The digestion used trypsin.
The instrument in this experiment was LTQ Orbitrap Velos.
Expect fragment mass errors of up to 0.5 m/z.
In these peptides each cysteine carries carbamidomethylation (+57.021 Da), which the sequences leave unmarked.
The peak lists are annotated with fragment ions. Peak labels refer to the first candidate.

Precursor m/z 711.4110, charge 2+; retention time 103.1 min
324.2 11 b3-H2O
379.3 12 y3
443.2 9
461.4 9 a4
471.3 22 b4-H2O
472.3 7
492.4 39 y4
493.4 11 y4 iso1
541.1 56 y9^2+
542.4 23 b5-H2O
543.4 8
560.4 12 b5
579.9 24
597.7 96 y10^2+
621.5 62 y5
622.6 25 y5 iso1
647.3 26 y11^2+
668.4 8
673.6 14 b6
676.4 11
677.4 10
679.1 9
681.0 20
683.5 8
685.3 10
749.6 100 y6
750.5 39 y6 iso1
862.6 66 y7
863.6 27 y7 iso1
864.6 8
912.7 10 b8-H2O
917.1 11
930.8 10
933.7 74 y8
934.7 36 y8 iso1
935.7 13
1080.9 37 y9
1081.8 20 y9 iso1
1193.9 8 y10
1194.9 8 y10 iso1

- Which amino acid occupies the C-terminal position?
  It is arginine (R).

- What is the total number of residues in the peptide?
  12 residues long.

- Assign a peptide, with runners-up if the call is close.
  EVLFAIKELGFR (almost certain)

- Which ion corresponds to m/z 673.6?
  The peak at m/z 673.6 is the ion b6, which here means the first 6 residues (EVLFAI), charge 1+.

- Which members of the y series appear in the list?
  y3, y4, y5, y6, y7, y8, y9, y10 and y11.

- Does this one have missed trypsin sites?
  Cleavage was missed after K7, for a total of 1.

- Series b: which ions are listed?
  b5 and b6.